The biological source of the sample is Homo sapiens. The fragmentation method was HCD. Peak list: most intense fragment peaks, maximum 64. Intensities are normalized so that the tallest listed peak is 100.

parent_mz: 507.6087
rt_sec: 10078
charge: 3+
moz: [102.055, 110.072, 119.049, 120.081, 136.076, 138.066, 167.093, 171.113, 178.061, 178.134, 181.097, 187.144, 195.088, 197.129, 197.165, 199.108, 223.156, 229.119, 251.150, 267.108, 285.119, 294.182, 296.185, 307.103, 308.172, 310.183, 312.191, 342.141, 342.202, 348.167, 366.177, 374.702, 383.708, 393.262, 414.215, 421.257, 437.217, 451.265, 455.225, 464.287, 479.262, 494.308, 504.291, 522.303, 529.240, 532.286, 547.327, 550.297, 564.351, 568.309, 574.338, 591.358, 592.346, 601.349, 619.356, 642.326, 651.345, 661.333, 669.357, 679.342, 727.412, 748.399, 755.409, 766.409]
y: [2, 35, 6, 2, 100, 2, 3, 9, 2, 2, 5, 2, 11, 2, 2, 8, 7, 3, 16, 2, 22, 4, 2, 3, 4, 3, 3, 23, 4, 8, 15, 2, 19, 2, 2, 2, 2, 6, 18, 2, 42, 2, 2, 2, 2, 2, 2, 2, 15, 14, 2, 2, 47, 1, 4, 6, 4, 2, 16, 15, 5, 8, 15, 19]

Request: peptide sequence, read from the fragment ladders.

From precursor m/z 507.6087 and charge 3+, the neutral mass comes to 1519.804 Da.

For the y series, read from the C-terminus and start from water plus a proton (19.018):
y2 285.119: +266.101 = a gap, perhaps E + H
y3 342.141: +57.022 = G
y4 455.225: +113.084 = L/I
y5 568.309: +113.084 = L/I
y6 669.357: +101.048 = T
y7 766.409: +97.052 = P
Subtracting the last y ion from MH+: 754.40 = an unresolved gap

Here is the b series, read from the N-terminus and starting from a proton (1.007):
b2 251.150: +250.143 = a gap, perhaps H + L/I
b3 366.177: +115.027 = D
b4 479.262: +113.085 = L/I
b5 592.346: +113.084 = L/I
b6 755.409: +163.063 = Y

The steps fix (250.143 Da)DLLYPTLLG(266.101 Da), where a mass stands for residues that they leave open. L stands for leucine or isoleucine, which have the same mass.

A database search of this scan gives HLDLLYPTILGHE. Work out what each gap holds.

250.143 Da is HL, whose residues add up to 250.143.
266.101 Da is HE, whose residues add up to 266.102.
Peptide mass: 1519.803 Da (calculated).

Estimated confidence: 0.99
Ions assigned: {"immonium E": 102.06, "immonium H": 110.07, "immonium Y": 136.08, "internal-GH-CO": 167.09, "internal-LG": 171.11, "internal-PT-H2O": 181.10, "internal-GH": 195.09, "internal-PT": 199.11, "a2": 223.16, "internal-LD": 229.12, "b2": 251.15, "y2-H2O": 267.11, "y2": 285.12, "internal-PTI-H2O": 294.18, "internal-LGH": 308.17, "internal-PTI": 312.19, "y3": 342.14, "internal-LDL": 342.20, "b3-H2O": 348.17, "b3": 366.18, "y7-H2O++": 374.70, "y7++": 383.71, "internal-ILGH": 421.26, "y4-H2O": 437.22, "a4": 451.27, "y4": 455.23, "b4": 479.26, "y5-H2O": 550.30, "a5": 564.35, "y5": 568.31, "b5-H2O": 574.34, "b5": 592.35, "internal-PTILGH": 619.36, "y6-H2O": 651.35, "y6": 669.36, "a6": 727.41, "y7-H2O": 748.40, "b6": 755.41, "y7": 766.41}